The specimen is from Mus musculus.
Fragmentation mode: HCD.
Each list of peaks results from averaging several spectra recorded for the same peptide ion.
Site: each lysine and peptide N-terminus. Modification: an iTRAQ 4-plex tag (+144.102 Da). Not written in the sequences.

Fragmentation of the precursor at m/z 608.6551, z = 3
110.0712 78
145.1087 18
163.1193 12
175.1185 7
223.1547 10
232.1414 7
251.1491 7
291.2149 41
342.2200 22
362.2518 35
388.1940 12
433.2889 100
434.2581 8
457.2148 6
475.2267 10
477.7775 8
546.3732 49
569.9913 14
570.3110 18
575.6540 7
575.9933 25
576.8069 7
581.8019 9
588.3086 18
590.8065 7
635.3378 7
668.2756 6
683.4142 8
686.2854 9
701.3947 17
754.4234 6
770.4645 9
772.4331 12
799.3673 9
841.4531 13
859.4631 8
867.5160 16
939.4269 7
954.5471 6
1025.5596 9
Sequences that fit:
#1 SSS[Phospho]SLLASPSHIAAK [0.50]
#2 SS[Phospho]SSLLASPSHIAAK [0.35]
#3 SSSS[Phospho]LLASPSHIAAK [0.05]
Protein's organism: Mus musculus
Marked peaks (first sequence): 110.0712 imm. H | 145.1087 cleaved tag | 223.1547 HI-CO internal | 232.1414 b1 | 251.1491 HI internal | 291.2149 y1 | 342.2200 y5(2+) | 362.2518 y2 | 388.1940 b3-H3PO4 | 433.2889 y3 | 434.2581 y7(2+) | 475.2267 b4-H3PO4 | 477.7775 y8(2+) | 546.3732 y4 | 575.9933 precursor-H3PO4(3+) | 588.3086 b5-H3PO4 | 590.8065 b11-H3PO4(2+) | 668.2756 b5-H2O | 686.2854 b5 | 701.3947 b6-H3PO4 | 770.4645 y6 | 772.4331 b7-H3PO4 | 799.3673 b6 | 859.4631 b8-H3PO4 | 867.5160 y7 | 939.4269 b8-H2O | 954.5471 y8